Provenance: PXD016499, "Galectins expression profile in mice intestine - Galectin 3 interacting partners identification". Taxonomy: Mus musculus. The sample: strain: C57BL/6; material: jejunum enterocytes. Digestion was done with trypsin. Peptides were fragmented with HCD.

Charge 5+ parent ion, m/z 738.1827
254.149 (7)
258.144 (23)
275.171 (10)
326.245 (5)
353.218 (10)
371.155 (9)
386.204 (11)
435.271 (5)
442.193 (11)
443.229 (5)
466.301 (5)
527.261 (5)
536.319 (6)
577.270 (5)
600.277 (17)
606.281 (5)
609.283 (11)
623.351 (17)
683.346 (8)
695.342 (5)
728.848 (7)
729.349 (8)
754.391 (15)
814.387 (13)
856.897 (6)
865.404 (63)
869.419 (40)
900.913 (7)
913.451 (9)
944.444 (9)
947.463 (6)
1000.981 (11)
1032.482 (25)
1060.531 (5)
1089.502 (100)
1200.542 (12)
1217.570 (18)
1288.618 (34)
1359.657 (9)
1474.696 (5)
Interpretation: QSKPVTTPEEIAQVATISAN(+0.98)GDKDIGNIISDAM(+15.99)KK (uncertain, 45%) / QSKPVTTPEEIAQVATISANGDKDIGN(+0.98)IISDAM(+15.99)KK (outside chance, 10%)
Localization is not certain.
Precursor neutral mass: 3685.877 Da
Peak identities, taking the likeliest candidate:
254.149 (7) [?]
258.144 (23) [?]
275.171 (10) [?]
326.245 (5) [?]
353.218 (10) [?]
371.155 (9) [?]
386.204 (11) [?]
435.271 (5) [?]
442.193 (11) [?]
443.229 (5) [?]
466.301 (5) [?]
527.261 (5) [?]
536.319 (6) [?]
577.270 (5) [?]
600.277 (17) [?]
606.281 (5) [?]
609.283 (11) [?]
623.351 (17) [b6-H2O]
683.346 (8) [?]
695.342 (5) [y6]
728.848 (7) [?]
729.349 (8) [?]
754.391 (15) [?]
814.387 (13) [?]
856.897 (6) [?]
865.404 (63) [?]
869.419 (40) [?]
900.913 (7) [?]
913.451 (9) [?]
944.444 (9) [?]
947.463 (6) [y18 2+]
1000.981 (11) [?]
1032.482 (25) [?]
1060.531 (5) [?]
1089.502 (100) [?]
1200.542 (12) [?]
1217.570 (18) [?]
1288.618 (34) [?]
1359.657 (9) [?]
1474.696 (5) [?]